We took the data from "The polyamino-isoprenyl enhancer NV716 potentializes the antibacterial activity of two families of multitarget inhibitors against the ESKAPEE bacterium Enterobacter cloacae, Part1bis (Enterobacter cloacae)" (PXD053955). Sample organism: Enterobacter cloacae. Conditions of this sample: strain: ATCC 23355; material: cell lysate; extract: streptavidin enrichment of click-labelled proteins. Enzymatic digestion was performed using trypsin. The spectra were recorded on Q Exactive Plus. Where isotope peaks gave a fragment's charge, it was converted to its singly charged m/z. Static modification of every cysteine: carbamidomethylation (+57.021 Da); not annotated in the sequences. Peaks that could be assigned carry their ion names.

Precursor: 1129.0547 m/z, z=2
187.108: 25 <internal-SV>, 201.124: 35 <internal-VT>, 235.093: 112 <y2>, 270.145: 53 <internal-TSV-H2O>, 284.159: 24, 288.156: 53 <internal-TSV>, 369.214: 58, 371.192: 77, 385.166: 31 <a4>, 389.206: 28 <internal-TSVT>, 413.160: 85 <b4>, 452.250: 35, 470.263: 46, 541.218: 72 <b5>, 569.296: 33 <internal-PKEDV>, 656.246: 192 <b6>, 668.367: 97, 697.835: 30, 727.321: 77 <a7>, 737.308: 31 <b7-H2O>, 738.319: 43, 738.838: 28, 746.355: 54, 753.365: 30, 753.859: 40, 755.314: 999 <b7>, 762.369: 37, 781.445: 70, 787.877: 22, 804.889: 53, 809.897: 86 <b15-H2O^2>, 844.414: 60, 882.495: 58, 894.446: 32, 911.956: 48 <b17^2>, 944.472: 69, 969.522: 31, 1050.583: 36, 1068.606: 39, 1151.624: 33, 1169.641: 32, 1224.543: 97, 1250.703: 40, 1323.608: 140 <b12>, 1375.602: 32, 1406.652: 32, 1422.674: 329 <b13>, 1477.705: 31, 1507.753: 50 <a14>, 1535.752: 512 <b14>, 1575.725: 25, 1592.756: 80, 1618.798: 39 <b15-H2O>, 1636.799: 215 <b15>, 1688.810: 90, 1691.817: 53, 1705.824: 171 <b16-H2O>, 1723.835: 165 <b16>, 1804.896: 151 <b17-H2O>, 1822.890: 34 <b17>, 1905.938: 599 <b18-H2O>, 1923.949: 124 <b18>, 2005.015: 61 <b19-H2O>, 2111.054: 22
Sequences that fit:
1) SGMHQDVPKEDVVITSVTVSE [very strong]
Formula: C95H157N25O36S; Monoisotopic mass: 2256.0944 Da; Backbone bonds with an ion: 12 of 20; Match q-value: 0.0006; Measured neutral mass: 2256.095 Da